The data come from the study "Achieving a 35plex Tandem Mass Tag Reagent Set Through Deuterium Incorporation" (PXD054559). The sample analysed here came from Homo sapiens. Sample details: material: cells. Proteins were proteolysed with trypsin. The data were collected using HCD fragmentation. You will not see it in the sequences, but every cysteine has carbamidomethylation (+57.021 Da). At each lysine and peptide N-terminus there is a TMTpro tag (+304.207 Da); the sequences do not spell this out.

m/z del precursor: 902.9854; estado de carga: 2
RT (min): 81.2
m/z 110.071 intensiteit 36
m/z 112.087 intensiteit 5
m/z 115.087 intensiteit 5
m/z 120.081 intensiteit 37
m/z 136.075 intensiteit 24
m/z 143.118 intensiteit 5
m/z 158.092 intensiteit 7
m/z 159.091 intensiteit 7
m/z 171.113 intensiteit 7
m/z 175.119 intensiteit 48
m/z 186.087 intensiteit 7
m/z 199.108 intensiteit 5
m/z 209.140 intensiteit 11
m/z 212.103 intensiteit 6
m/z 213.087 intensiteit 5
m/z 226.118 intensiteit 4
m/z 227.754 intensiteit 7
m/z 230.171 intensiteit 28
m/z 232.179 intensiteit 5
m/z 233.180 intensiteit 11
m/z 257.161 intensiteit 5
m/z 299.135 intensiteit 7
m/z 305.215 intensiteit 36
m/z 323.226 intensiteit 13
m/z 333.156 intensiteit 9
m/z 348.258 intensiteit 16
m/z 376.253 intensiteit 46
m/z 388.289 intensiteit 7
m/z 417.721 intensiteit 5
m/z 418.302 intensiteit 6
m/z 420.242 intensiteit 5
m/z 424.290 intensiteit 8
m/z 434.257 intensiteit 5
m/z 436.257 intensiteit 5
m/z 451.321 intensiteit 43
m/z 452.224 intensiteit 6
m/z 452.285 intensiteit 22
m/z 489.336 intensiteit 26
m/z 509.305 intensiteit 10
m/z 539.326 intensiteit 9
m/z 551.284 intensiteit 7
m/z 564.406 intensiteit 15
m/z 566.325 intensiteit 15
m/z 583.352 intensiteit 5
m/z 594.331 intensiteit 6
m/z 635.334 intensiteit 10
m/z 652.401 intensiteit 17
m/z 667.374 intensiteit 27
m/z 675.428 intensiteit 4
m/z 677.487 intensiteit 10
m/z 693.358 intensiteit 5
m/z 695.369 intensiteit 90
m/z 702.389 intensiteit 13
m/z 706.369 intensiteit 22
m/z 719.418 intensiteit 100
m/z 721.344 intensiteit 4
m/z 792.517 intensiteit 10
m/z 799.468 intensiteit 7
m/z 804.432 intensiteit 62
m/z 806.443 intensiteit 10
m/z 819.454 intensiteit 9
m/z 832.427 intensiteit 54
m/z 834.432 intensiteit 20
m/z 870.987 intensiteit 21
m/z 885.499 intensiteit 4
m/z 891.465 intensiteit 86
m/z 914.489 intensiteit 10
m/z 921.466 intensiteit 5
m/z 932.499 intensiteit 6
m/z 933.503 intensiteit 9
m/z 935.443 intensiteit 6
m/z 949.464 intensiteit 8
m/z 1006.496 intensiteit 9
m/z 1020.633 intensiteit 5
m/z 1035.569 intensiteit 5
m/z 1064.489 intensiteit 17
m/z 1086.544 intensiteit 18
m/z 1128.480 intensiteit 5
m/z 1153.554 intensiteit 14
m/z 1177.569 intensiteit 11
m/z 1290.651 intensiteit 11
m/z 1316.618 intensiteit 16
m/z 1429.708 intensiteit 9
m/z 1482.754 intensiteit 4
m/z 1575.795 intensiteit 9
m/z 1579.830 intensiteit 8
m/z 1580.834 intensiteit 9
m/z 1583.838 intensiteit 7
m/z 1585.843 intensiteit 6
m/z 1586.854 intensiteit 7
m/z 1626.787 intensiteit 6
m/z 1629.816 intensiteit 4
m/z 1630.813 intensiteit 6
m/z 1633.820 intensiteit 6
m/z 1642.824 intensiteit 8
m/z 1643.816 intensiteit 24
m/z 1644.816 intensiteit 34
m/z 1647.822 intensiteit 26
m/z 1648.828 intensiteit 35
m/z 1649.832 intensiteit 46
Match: AIYFDGDFGQIVR, confident, 99%
Molecular formula: C78[13C]7H126N18[15N]2O23 | Monoisotopic mass: 1803.9480 Da | Precursor mass error: +4.6 ppm | Cleavages seen: 9 of 12 | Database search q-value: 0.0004 | Protein match: Elongation factor G, mitochondrial (GFM1, Q96RP9) | Position in protein: 222-234 | Protein's organism: Homo sapiens | Stretches of unproven order: F8-G9, Q10-V12
Assignments:
| m/z | ion |
|---|---|
| 175.119 | y(1)+ |
| 719.418 | y(6)+ |
| 834.432 | y(7)+ |
| 417.721 | y(7)++ |
| 891.465 | y(8)+ |
| 1006.496 | y(9)+ |
| 1153.554 | y(10)+ |
| 1316.618 | y(11)+ |
| 1429.708 | y(12)+ |
| 376.253 | b(1)+ |
| 489.336 | b(2)+ |
| 652.401 | b(3)+ |
| 799.468 | b(4)+ |
| 914.489 | b(5)+ |
| 1086.544 | b(7)+ |
| 1290.651 | b(9)+ |
| 1630.813 | b(12)+ |
| 158.092 | y(1)-NH3+ |
| 257.161 | y(2)-NH3+ |
| 702.389 | y(6)-NH3+ |
| 348.258 | a(1)+ |
| 333.156 | internal-FGQ |
| 112.087 | imm. R-NH3 |
| 120.081 | imm. F |
| 136.075 | imm. Y |
| 305.215 | whole tag |